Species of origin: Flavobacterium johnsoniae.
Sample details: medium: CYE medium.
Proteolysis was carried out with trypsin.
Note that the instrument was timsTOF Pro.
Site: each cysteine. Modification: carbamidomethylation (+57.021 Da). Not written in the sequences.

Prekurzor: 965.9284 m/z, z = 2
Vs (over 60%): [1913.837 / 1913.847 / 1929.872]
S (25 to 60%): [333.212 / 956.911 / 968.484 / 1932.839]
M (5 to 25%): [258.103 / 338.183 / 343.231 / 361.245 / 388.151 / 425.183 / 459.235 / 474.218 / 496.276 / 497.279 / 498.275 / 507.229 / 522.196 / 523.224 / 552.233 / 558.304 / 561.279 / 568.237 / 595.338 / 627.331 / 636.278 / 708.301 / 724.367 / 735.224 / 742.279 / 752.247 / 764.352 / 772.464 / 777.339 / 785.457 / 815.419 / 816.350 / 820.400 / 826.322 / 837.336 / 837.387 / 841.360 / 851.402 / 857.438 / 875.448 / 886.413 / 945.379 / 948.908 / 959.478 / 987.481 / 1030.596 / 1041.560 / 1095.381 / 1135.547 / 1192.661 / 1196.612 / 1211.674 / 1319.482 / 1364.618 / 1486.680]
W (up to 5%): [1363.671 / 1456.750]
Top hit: QEFYNDFNDYVYSVK 90%
Mods: none | Calculated monoisotopic mass: 1929.8421 Da | Mass error: +0.1 ppm | Explained intensity: 13% | From protein: Peptidase M1 membrane alanine aminopeptidase domain-containing protein (SAMN05444388_102437, A0A1M5J9L9) | Position in protein: 206-220 | Precursor neutral mass: 1929.842 Da | Stretches of unproven order: Q1-E2, F3-Y4, N5-F7, N8-Y10, S13-K15
Annotated peaks: y_3 = 333.21, b_3-NH3 = 388.15, y_4 = 496.28, b_4 = 568.24, y_5 = 595.34, y_13++ = 837.39, precursor-H2O++ = 956.91, y_8 = 987.48, b_10-NH3 = 1319.48